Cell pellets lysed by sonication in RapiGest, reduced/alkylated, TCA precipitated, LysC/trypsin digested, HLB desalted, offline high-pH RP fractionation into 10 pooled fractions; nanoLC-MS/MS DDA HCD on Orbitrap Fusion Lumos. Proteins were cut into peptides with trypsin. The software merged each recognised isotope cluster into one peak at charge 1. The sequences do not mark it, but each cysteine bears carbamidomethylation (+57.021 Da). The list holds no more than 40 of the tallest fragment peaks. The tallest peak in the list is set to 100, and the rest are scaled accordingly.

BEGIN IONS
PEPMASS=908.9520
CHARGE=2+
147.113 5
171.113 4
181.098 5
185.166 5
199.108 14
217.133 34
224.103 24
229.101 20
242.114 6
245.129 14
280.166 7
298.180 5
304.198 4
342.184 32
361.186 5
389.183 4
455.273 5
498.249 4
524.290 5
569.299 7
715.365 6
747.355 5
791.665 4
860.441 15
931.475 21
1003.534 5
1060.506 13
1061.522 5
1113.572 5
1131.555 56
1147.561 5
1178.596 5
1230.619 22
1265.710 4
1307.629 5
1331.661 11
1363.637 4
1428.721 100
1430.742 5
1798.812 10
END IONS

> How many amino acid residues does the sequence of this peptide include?
The peptide is 17 residues long.

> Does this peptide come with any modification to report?
The answer is no.

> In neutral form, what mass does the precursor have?
That works out to 1815.889 Da: (m/z − 1.00728) × 2.

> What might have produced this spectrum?
GSPFPTVAEAIQEDLDK [99%]

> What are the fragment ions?
y1: 147.113
VA internal: 171.113
PT-H2O internal: 181.098
PT internal: 199.108
PF-CO internal: 217.133
b3-H2O: 224.103
b3: 242.114
PF internal: 245.129
a4: 361.186
b4: 389.183
y6: 747.355
y7: 860.441
y8: 931.475
y9: 1060.506
y10: 1131.555
y11: 1230.619
y12: 1331.661
y13: 1428.721

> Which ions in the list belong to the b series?
b3 and b4.

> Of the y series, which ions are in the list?
y1, y6, y7, y8, y9, y10, y11, y12 and y13.

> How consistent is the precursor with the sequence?
The expected m/z is 908.9518, making the error +0.2 ppm.